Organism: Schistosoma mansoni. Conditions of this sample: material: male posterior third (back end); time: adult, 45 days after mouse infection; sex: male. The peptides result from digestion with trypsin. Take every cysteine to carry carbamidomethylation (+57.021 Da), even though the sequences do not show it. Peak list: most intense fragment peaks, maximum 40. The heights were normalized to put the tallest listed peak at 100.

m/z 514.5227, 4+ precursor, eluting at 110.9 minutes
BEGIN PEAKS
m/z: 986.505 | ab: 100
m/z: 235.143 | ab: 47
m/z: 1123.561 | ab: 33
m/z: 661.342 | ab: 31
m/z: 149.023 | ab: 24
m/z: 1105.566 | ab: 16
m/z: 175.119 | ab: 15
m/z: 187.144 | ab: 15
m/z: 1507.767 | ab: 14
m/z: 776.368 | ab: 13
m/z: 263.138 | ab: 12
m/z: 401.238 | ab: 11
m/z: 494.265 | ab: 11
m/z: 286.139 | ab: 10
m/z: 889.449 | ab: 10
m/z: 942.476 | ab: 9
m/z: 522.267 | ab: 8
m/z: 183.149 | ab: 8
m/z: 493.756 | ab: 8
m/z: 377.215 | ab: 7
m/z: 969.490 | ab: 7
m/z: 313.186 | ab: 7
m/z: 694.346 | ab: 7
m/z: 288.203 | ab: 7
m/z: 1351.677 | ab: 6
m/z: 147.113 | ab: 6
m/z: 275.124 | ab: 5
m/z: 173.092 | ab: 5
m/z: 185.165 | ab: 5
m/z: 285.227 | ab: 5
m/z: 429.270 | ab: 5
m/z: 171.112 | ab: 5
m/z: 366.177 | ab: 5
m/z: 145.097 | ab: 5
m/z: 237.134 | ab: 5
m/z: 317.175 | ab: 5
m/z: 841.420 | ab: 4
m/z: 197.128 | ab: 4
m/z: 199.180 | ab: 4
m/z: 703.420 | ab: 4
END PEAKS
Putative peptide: YVATLGVEVHPLDFHTTR
Probability correct: 0.99
Mods: none
Formula: C94H143N25O27
Share of listed intensity explained: 65%
Backbone bonds with an ion: 10 of 17
Annotation:
986.51 → y8
235.14 → a2
1123.56 → y9
661.34 → y5
175.12 → y1
1507.77 → y13
776.37 → y6
263.14 → b2
286.14 → internal GVE
889.45 → y7
493.76 → y8++
377.22 → y3
1351.68 → y11
173.09 → internal AT
171.11 → internal VA
366.18 → internal EVH
145.10 → internal AT-CO
237.13 → internal VH